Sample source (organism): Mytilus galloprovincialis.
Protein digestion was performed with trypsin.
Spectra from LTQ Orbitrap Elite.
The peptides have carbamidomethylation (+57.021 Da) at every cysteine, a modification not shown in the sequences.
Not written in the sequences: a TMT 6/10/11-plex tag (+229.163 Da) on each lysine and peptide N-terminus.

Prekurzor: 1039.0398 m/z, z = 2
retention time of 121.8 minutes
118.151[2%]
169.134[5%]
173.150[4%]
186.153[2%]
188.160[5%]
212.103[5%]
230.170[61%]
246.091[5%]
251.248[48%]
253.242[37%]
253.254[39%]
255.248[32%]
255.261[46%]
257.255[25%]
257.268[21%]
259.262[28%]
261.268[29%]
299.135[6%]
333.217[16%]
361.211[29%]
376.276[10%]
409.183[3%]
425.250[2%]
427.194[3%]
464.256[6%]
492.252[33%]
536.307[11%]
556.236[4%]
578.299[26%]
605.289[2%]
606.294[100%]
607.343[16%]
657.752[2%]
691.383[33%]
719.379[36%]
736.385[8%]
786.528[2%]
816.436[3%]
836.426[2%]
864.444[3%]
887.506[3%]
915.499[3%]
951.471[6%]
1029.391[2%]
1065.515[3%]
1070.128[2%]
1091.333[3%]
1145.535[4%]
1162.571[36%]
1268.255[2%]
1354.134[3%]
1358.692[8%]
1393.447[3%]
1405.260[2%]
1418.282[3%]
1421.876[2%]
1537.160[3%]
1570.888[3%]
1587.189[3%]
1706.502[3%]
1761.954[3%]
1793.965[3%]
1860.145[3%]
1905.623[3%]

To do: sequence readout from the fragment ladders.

Precursor m/z = 1039.0398, charge = 2+, neutral mass = 2076.065 Da.

Reading the y ions from the C-terminus, with water plus a proton (19.018) as the start:
y1 376.276: +357.258 = K(+229.16)
y2 536.307: +160.031 = C(+57.02)
y3 607.343: +71.036 = A
y4 736.385: +129.042 = E
y5 864.444: +128.059 = Q
y6 951.471: +87.027 = S
y7 1065.515: +114.044 = N
y8 1162.571: +97.056 = P
y10 1358.692: +196.121 = a gap that could be P + V
End of the y ladder to MH+: 718.38 = an unresolved gap

Here is the b series, read from the N-terminus and starting from a proton (1.007):
b1 361.211: +360.204 = M with the terminal +229.16
b2 492.252: +131.041 = M
b3 606.294: +114.042 = N
b4 719.379: +113.085 = L/I
b5 816.436: +97.057 = P
b6 915.499: +99.063 = V

The peptide comes out as MMNIPVPNSQEACK, calculated mass 2076.057 Da. The steps do not tell L from I, so the letters chosen there are not shown by the ladders.

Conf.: confident
Fragment matches: 606.29 is b3, 230.17 is cleaved tag, 1162.57 is y8, 719.38 is b4, 691.38 is a4, 492.25 is b2, 361.21 is b1, 578.30 is a3, 333.22 is a1, 607.34 is y3, 536.31 is y2, 376.28 is y1, 1358.69 is y10, 736.39 is y4, 299.14 is int PNS, 951.47 is y6, 464.26 is a2, 212.10 is int PN, 246.09 is int MN, 556.24 is int PNSQE, 1065.52 is y7, 816.44 is b5, 915.50 is b6, 887.51 is a6, 427.19 is int PNSQ, 864.44 is y5